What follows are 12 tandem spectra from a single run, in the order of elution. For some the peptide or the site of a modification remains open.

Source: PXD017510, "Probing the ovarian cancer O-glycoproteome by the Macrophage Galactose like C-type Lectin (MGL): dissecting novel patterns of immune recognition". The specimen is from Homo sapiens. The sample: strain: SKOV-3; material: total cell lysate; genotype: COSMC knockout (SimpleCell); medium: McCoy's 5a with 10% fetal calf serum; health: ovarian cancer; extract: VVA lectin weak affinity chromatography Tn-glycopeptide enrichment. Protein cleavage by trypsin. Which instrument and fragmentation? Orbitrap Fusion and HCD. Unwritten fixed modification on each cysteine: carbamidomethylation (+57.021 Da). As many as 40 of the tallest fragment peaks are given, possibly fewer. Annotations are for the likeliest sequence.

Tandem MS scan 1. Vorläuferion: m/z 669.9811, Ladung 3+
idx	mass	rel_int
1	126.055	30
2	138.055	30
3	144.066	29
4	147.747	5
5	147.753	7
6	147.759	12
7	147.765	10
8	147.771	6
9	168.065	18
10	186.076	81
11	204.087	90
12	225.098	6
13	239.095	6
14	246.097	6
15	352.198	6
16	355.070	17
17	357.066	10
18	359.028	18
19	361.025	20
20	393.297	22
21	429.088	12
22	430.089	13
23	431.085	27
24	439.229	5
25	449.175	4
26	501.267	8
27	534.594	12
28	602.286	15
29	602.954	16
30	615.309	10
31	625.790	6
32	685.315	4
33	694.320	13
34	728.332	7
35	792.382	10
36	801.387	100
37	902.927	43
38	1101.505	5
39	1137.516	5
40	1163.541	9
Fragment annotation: 501.267 (y4) | 615.309 (y5 +N) | 1163.541 (y10) | 625.790 (y11++ +S) | 694.320 (y12++ +H) | 352.198 (b3 +ITH) | 439.229 (b4 +S) | 1101.505 (b10) | 728.332 (b13++ +PQE) | 685.315 (y12-H2O++) | 138.055 (oxonium HexNAc fragment) | 144.066 (oxonium HexNAc fragment) | 168.065 (oxonium HexNAc-2H2O) | 186.076 (oxonium HexNAc-H2O) | 204.087 (oxonium HexNAc) | 534.594 (Y0+++) | 602.286 (Y1+++) | 801.387 (Y0++) | 902.927 (Y1++) | 225.098 (int. HS)
First choice: ITHSPQAHDNPQEK plus O-linked sugar of composition HexNAc2 (+406.159 Da), site not determined 90%
Observed mass: 2006.921 Da

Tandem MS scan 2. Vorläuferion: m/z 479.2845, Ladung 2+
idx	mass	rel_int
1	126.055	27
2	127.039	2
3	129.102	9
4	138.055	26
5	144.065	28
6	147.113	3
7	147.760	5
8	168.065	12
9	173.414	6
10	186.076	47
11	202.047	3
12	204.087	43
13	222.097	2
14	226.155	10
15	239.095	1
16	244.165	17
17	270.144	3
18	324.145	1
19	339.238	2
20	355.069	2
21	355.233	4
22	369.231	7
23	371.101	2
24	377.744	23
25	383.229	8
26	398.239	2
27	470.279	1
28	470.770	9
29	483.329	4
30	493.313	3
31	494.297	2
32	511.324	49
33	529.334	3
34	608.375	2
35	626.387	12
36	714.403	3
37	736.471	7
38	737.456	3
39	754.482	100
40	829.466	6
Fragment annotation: 147.113 (y1 +K) | 244.165 (y2 +P) | 529.334 (y5 +TAI) | 626.387 (y6 +P) | 226.155 (b2 +KP) | 398.239 (b4 +TA) | 511.324 (b5 +I) | 608.375 (b6 +P) | 129.102 (y1-H2O) | 339.238 (y3-H2O) | 493.313 (b5-H2O) | 494.297 (b5-NH3) | 483.329 (a5) | 138.055 (oxonium HexNAc fragment) | 144.065 (oxonium HexNAc fragment) | 168.065 (oxonium HexNAc-2H2O) | 186.076 (oxonium HexNAc-H2O) | 204.087 (oxonium HexNAc) | 377.744 (Y0++) | 754.482 (Y0) | 270.144 (int. PTA) | 383.229 (int. PTAI)
First choice: KPT(O-HexNAc1)AIPK 90%
Explained intensity: 82%; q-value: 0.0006; Observed mass: 956.554 Da

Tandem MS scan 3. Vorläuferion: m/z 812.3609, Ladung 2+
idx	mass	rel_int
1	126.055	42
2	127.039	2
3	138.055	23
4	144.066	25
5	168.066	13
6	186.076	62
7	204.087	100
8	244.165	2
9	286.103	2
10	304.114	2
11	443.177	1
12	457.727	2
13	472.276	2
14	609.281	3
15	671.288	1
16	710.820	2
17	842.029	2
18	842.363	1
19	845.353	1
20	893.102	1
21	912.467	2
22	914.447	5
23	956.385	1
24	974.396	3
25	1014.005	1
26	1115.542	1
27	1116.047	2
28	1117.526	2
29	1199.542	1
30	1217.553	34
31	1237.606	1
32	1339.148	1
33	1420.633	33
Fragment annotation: 244.165 (y2 +PK) | 472.276 (y4 +VE) | 914.447 (y8) | 457.727 (y8++) | 304.114 (b3 +SSE) | 845.353 (b8) | 974.396 (b9 +E) | 286.103 (b3-H2O) | 956.385 (b9-H2O) | 138.055 (oxonium HexNAc fragment) | 144.066 (oxonium HexNAc fragment) | 168.066 (oxonium HexNAc-2H2O) | 186.076 (oxonium HexNAc-H2O) | 204.087 (oxonium HexNAc) | 609.281 (Y0++) | 710.820 (Y1++) | 1217.553 (Y0) | 1420.633 (Y1) | 443.177 (int. PTED) | 671.288 (int. PTEDVE)
First choice: SSEPTEDVEPK plus O-linked sugar of composition HexNAc2 (+406.159 Da), site not determined 90%
Observed mass: 1622.707 Da

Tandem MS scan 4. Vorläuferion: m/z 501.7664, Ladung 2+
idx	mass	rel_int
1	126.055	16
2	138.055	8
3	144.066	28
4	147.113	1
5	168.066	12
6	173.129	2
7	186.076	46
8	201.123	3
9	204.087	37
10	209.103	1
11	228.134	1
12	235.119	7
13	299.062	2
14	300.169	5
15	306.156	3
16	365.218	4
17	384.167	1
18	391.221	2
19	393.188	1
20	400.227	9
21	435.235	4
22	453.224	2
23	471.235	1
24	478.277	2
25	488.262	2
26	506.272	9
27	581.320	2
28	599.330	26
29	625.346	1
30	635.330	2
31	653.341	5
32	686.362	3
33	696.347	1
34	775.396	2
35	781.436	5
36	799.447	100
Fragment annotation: 147.113 (y1 +K) | 365.218 (y3 +AF) | 599.330 (y5 +PH) | 300.169 (y5++) | 686.362 (y6 +S) | 201.123 (b2 +LS) | 435.235 (b4 +PH) | 506.272 (b5 +A) | 653.341 (b6 +F) | 488.262 (b5-H2O) | 635.330 (b6-H2O) | 173.129 (a2) | 478.277 (a5) | 625.346 (a6) | 138.055 (oxonium HexNAc fragment) | 144.066 (oxonium HexNAc fragment) | 168.066 (oxonium HexNAc-2H2O) | 186.076 (oxonium HexNAc-H2O) | 204.087 (oxonium HexNAc) | 400.227 (Y0++) | 799.447 (Y0) | 209.103 (int. HA) | 235.119 (int. PH) | 306.156 (int. PHA) | 393.188 (int. SPHA) | 453.224 (int. PHAF)
First choice: LS(O-HexNAc1)PHAFK 90%
Explained intensity: 91%; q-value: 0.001; Observed mass: 1001.518 Da

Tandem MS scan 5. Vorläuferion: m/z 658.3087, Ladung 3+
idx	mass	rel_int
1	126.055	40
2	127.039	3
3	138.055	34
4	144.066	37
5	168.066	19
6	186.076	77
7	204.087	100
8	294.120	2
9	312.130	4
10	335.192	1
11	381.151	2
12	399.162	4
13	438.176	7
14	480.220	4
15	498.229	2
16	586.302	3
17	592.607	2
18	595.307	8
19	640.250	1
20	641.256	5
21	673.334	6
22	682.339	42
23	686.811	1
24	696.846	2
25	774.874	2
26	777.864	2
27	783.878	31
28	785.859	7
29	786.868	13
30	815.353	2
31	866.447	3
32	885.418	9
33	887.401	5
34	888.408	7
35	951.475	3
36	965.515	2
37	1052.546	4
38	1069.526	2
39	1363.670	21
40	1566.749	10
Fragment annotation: 335.192 (y3 +STK) | 866.447 (y8) | 965.515 (y9 +V) | 1052.546 (y10 +S) | 595.307 (y11++ +H) | 312.130 (b3 +SSH) | 399.162 (b4 +S) | 498.229 (b5 +V) | 815.353 (b8 +TTD) | 586.302 (y11-H2O++) | 294.120 (b3-H2O) | 381.151 (b4-H2O) | 480.220 (b5-H2O) | 138.055 (oxonium HexNAc fragment) | 144.066 (oxonium HexNAc fragment) | 168.066 (oxonium HexNAc-2H2O) | 186.076 (oxonium HexNAc-H2O) | 204.087 (oxonium HexNAc) | 682.339 (Y0++) | 783.878 (Y1++) | 1363.670 (Y0) | 1566.749 (Y1)
First choice: SSHSVTTDLTSTK + O-linked sugar of composition HexNAc3 (+609.238 Da) (site open) 90%
Observed mass: 1971.904 Da

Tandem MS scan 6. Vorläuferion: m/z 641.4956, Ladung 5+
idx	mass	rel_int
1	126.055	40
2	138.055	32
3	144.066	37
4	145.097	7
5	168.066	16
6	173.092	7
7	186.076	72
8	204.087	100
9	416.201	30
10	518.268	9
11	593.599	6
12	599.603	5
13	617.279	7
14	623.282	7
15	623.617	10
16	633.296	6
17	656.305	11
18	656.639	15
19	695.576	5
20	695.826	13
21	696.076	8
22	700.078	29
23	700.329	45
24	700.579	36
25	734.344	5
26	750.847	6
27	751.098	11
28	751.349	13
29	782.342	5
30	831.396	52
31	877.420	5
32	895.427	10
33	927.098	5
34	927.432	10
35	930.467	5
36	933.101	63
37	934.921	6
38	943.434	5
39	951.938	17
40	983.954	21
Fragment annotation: none made
First choice: unassigned
Observed mass: 3202.442 Da

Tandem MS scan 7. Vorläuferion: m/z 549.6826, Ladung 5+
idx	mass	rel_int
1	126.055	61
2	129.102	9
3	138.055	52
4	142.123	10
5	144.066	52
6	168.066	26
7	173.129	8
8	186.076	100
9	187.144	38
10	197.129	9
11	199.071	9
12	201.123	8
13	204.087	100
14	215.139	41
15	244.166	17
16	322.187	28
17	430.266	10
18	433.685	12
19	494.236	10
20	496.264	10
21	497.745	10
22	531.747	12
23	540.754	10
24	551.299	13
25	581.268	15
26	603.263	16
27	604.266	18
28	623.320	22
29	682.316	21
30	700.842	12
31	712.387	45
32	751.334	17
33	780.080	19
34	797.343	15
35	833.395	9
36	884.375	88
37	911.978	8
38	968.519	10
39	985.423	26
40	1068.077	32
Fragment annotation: none made
First choice: no reliable match
Observed mass: 2743.377 Da

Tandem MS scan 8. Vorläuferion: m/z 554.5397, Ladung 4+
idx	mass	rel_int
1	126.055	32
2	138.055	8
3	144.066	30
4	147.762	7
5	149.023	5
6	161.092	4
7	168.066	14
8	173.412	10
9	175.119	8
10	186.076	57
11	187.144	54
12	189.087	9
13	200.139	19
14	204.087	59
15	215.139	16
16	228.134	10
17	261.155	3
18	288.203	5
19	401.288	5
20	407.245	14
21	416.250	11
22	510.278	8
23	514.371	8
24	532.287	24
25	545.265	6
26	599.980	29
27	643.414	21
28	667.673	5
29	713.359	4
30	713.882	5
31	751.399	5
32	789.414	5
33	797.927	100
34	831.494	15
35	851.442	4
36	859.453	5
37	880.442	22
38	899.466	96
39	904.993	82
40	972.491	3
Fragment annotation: none made
First choice: not identified
Observed mass: 2214.130 Da

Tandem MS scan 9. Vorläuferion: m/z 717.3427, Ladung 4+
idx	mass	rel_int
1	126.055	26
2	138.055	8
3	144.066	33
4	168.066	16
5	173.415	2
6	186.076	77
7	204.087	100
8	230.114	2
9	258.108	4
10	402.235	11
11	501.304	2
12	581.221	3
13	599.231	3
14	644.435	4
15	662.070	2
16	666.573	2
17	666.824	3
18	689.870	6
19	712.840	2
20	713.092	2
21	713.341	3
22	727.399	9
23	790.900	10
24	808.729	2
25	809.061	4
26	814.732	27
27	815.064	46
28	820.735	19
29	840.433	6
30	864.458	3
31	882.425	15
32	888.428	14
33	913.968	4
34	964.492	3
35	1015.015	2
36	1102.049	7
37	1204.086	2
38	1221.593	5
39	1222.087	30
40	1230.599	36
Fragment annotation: 402.235 (y4) | 501.304 (y5 +V) | 727.399 (y7 +PE) | 864.458 (y8 +H) | 689.870 (y13++) | 790.900 (y15++ +SD) | 840.433 (y16++ +V) | 913.968 (y17++ +F) | 964.492 (y18++ +T) | 1015.015 (y19++ +T) | 1102.049 (y21++ +SS) | 258.108 (b2 +QE) | 230.114 (a2) | 138.055 (oxonium HexNAc fragment) | 144.066 (oxonium HexNAc fragment) | 168.066 (oxonium HexNAc-2H2O) | 186.076 (oxonium HexNAc-H2O) | 204.087 (oxonium HexNAc) | 666.573 (Y1++++) | 820.735 (Y0+++) | 888.428 (Y1+++) | 1230.599 (Y0++) | 666.824 (Y1++++ iso1)
First choice: QESSTTFVSDGSLEKHPEVPSAK with O-linked sugar of composition HexNAc2 (+406.159 Da) (unlocalised) 90%
Observed mass: 2865.342 Da

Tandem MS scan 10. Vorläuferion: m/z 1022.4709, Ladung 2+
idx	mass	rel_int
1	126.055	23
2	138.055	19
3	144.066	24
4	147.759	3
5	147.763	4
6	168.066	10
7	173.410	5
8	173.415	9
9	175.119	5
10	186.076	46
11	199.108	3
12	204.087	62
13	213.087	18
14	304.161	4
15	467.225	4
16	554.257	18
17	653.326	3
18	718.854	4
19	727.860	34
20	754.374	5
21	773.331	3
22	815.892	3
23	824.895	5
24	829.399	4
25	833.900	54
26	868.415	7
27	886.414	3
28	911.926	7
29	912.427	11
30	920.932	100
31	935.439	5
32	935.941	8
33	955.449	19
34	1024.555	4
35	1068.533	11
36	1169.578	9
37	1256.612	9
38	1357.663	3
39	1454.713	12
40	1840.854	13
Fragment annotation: 175.119 (y1 +R) | 304.161 (y2 +E) | 467.225 (y3 +Y) | 554.257 (y4 +S) | 653.326 (y5 +V) | 754.374 (y6 +T) | 868.415 (y7 +N) | 955.449 (y8 +S) | 1068.533 (y9 +L) | 1169.578 (y10 +T) | 1256.612 (y11 +S) | 1357.663 (y12 +T) | 1454.713 (y13 +P) | 727.860 (y13++) | 833.900 (y15++ +PD) | 773.331 (b8) | 886.414 (b9 +L) | 718.854 (y13-H2O++) | 824.895 (y15-H2O++) | 138.055 (oxonium HexNAc fragment) | 144.066 (oxonium HexNAc fragment) | 168.066 (oxonium HexNAc-2H2O) | 186.076 (oxonium HexNAc-H2O) | 204.087 (oxonium HexNAc) | 920.932 (Y0++) | 1840.854 (Y0) | 199.108 (int. PT) | 213.087 (int. PD)
First choice: SSPDPTSTLSNTVSYER plus O-linked sugar of composition HexNAc1 (+203.079 Da), site not determined 90%
Observed mass: 2042.927 Da

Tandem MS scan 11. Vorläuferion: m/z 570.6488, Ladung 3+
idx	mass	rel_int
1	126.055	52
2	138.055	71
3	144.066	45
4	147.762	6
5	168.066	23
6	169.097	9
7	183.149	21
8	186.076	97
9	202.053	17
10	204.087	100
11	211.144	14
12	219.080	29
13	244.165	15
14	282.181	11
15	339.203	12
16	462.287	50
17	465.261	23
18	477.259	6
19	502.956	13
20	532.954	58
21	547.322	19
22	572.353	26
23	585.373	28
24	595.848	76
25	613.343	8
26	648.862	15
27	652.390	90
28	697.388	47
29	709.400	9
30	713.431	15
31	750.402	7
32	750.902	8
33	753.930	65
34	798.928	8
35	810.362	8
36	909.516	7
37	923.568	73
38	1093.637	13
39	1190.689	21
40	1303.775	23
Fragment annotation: 244.165 (y2 +PK) | 709.400 (y6) | 909.516 (y8 +TV) | 1093.637 (y10 +AL) | 547.322 (y10++) | 1190.689 (y11 +P) | 595.848 (y11++) | 211.144 (b2 +LP) | 282.181 (b3 +A) | 183.149 (a2) | 138.055 (oxonium HexNAc fragment) | 144.066 (oxonium HexNAc fragment) | 168.066 (oxonium HexNAc-2H2O) | 186.076 (oxonium HexNAc-H2O) | 204.087 (oxonium HexNAc) | 502.956 (Y1+++) | 652.390 (Y0++) | 753.930 (Y1++) | 1303.775 (Y0) | 169.097 (int. PA)
First choice: LPALTVHVTQPK, carrying O-linked sugar of composition HexNAc2 (+406.159 Da) at an undetermined site 90%
Observed mass: 1708.925 Da

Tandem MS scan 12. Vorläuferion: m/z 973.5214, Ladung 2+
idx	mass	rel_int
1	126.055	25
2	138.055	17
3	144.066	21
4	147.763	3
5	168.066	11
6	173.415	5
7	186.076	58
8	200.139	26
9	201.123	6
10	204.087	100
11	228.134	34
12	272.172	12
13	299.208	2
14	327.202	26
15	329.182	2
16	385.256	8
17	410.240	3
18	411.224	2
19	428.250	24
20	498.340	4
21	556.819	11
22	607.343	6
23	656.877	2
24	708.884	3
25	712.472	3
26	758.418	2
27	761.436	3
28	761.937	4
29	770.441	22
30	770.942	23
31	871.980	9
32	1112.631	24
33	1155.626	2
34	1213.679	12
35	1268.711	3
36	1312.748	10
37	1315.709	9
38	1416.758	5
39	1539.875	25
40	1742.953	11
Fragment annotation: 272.172 (y2 +PR) | 385.256 (y3 +L) | 498.340 (y4 +L) | 712.472 (y6 +TI) | 1112.631 (y10) | 556.819 (y10++) | 1213.679 (y11 +T) | 607.343 (y11++) | 1312.748 (y12 +V) | 656.877 (y12++) | 228.134 (b2 +NI) | 327.202 (b3 +V) | 428.250 (b4 +T) | 1155.626 (b11) | 1268.711 (b12 +L) | 410.240 (b4-H2O) | 411.224 (b4-NH3) | 200.139 (a2) | 299.208 (a3) | 138.055 (oxonium HexNAc fragment) | 144.066 (oxonium HexNAc fragment) | 168.066 (oxonium HexNAc-2H2O) | 186.076 (oxonium HexNAc-H2O) | 204.087 (oxonium HexNAc) | 770.441 (Y0++) | 871.980 (Y1++) | 1539.875 (Y0) | 1742.953 (Y1) | 201.123 (int. VT) | 770.942 (Y0++ iso1)
First choice: NIVTPSSETILLPR with O-linked sugar of composition HexNAc2 (+406.159 Da) (unlocalised) 90%
Observed mass: 1945.028 Da